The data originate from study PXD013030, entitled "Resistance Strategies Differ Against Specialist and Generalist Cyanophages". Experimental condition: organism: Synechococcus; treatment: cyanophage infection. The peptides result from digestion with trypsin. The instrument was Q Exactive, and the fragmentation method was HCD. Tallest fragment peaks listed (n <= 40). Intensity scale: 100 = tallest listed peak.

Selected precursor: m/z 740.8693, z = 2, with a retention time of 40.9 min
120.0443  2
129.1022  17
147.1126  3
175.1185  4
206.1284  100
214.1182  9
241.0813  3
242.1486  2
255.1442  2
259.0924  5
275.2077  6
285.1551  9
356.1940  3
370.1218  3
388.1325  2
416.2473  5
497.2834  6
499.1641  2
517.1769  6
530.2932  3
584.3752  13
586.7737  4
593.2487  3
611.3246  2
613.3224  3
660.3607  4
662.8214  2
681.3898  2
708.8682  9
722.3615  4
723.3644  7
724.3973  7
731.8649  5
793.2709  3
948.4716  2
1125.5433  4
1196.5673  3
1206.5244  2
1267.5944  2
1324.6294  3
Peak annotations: 147.1126 -> y1 | 275.2077 -> y2 | 1125.5433 -> y9 | 1196.5673 -> y10 | 1324.6294 -> y12 | 662.8214 -> y12^2 | 214.1182 -> b2 | 285.1551 -> b3 | 356.1940 -> b4 | 1206.5244 -> b11 | 129.1022 -> a1 | 708.8682 -> precursor-CH4SO^2 | 731.8649 -> precursor-H2O^2
First choice: [Carbamidomethyl]-VGAATETEM[Oxidation]KDKK (fairly high, 85%); alternatively none of these (very low, 15%)
Modified residues: carbamidomethylation on the N-terminus and oxidation on M9; Precursor mass error: +0.1 ppm; Matched intensity: 27%; Bond coverage: 6 of 12; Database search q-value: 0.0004; Residues the ladder does not order: T5-D11